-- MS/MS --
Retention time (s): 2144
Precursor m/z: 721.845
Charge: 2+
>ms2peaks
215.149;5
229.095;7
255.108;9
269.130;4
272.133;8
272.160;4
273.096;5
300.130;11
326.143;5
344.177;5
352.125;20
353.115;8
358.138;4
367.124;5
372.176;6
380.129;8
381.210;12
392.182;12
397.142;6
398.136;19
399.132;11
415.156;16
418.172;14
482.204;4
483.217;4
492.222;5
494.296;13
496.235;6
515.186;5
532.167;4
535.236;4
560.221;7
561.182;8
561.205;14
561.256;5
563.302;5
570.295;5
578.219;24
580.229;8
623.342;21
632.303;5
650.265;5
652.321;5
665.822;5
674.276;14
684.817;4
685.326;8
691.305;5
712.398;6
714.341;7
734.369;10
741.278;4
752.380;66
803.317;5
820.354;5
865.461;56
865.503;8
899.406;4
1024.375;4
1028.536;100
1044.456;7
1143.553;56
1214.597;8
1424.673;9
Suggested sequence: GGNADYIEELYAK
Estimated probability: 99%
Competing matches: none close
PTMs: none
Calculated mass: 1441.6725 Da
Source protein: 2-oxoglutarate dehydrogenase E1 component (sucA, Q57AX5)
Location: 23-35
Neutral mass: 1441.675 Da
Cleavage: one end was not made by the enzyme
Order not fixed by the main ion series: G1-N3, Y11-K13
Explained peaks:
381.21,y_3 +YAK
494.30,y_4 +L
623.34,y_5 +E
752.38,y_6 +E
865.46,y_7 +I
1028.54,y_8 +Y
1143.55,y_9 +D
1214.60,y_10 +A
229.10,b_3 +GGN
300.13,b_4 +A
415.16,b_5 +D
578.22,b_6 +Y
691.31,b_7 +I
820.35,b_8 +E
734.37,y_6-H2O
684.82,y_12-NH3²⁺
397.14,b_5-H2O
398.14,b_5-NH3
560.22,b_6-H2O
561.21,b_6-NH3
674.28,b_7-NH3
803.32,b_8-NH3
1044.46,b_10-H2O
272.13,a_4
358.14,internal-GNAD
372.18,internal-IEE
392.18,internal-DYI
535.24,internal-YIEE

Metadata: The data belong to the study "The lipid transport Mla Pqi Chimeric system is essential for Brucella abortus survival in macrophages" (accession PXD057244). The sample material stems from Brucella abortus. The enzyme used for digestion was trypsin. Measured on timsTOF Pro.